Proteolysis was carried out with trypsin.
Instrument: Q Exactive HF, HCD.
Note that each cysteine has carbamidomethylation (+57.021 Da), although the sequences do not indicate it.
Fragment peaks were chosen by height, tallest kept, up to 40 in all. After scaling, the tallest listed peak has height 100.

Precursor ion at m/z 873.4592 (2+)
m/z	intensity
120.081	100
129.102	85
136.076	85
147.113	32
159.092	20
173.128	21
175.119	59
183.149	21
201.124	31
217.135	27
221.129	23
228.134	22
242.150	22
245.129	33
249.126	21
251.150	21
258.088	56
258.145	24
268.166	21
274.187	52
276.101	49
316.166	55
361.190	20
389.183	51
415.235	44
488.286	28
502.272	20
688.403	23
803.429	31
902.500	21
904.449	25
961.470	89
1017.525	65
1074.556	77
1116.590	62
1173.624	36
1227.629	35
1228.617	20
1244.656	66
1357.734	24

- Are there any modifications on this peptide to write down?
  The answer is no.

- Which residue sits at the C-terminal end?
  Lysine (K)

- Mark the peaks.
  129.102 = y1-H2O+, 1244.656 = y12+, 1017.525 = y10+, 1116.590 = y11+, 258.088 = b3-H2O+, 389.183 = b4+, 276.101 = b3+, 1227.629 = y12-NH3+, 147.113 = y1+, 803.429 = y8+, 488.286 = y5+, 1357.734 = y13+, 688.403 = y7+, 228.134 = internal GGL, 902.500 = y9+, 502.272 = b5+, 361.190 = a4+

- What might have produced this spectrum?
  GSMLLQVDVDTVNGGLK
Reliability: confident, 99%